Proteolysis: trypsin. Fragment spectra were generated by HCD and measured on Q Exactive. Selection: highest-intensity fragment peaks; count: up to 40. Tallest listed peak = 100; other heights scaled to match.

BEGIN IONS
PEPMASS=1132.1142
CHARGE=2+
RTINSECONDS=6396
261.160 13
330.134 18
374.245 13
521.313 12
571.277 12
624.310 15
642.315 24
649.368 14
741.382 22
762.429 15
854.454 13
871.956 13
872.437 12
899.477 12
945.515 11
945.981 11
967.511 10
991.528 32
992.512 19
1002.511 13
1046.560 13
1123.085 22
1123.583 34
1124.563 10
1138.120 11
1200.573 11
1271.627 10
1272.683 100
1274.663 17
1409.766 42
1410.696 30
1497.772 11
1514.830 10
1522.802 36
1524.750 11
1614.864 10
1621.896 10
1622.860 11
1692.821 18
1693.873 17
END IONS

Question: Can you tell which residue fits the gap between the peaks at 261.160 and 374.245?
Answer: It works out to 113.085, which fits leucine or isoleucine (L/I) (residue mass 113.084).

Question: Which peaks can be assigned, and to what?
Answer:
| m/z | ion |
|---|---|
| 261.160 | y3 |
| 374.245 | y4 |
| 521.313 | y5 |
| 649.368 | y6 |
| 1272.683 | y11 |
| 1409.766 | y12 |
| 1522.802 | y13 |
| 1621.896 | y14 |
| 330.134 | b3 |
| 571.277 | b5 |
| 642.315 | b6 |
| 741.382 | b7 |
| 854.454 | b8 |
| 991.528 | b9 |
| 1614.864 | b14 |
| 871.956 | b15²⁺ |
| 624.310 | b6-H2O |
| 1200.573 | b11-NH3 |
| 1123.085 | prec-H2O²⁺ |
| 1123.583 | prec-NH3²⁺ |

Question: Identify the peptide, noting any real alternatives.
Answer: EAELQAVLHPEFHIQFLGGK
Probability: 0.99
Alternatives: n/a

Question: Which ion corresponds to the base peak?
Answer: The ion at m/z 1272.683 is y11, corresponding to the last 11 residues (PEFHIQFLGGK), charge 1+.

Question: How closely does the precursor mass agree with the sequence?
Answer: The m/z calculates to 1132.0971, so the error is +15.1 ppm.

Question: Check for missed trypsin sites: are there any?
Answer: None present.

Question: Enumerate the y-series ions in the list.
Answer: y3, y4, y5, y6, y11, y12, y13 and y14.